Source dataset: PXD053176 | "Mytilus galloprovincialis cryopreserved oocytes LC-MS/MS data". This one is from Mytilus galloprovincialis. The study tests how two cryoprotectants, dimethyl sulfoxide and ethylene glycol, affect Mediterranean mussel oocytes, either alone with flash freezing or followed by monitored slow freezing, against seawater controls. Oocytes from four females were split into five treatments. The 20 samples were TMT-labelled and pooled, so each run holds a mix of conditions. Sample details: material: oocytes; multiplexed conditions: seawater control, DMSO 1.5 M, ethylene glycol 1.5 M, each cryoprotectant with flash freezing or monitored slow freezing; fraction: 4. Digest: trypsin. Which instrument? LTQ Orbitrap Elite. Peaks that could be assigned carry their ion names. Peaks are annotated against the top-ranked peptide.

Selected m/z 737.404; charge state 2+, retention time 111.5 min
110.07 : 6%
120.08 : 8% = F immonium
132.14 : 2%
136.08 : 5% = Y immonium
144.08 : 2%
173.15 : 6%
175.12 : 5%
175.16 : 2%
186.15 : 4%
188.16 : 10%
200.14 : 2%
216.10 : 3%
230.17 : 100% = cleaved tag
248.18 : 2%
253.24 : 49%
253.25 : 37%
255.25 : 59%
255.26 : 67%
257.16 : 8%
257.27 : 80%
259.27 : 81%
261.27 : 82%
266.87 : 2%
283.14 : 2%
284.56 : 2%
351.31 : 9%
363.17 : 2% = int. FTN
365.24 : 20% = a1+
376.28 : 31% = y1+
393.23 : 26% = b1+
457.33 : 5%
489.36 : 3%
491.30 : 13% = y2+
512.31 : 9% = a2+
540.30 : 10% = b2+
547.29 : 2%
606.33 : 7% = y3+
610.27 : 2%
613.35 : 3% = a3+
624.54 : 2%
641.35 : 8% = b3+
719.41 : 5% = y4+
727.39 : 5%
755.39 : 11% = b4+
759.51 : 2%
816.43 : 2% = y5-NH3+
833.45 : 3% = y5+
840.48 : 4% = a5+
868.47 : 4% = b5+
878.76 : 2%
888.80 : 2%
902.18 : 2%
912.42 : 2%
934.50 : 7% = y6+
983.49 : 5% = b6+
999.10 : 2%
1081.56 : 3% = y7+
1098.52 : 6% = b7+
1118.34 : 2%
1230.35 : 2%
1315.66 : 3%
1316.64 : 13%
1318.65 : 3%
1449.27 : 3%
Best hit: (+229.16)-YFTNIDDK(+229.16)
Posterior probability: 99%
Runners-up: none
Elemental formula: C62[13C]8H106N12[15N]2O20; Calculated monoisotopic mass: 1472.7917 Da; Matched intensity: 33%; Bonds covered: 7 of 7; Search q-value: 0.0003; Precursor neutral mass: 1472.793 Da; Order not fixed by the main ion series: none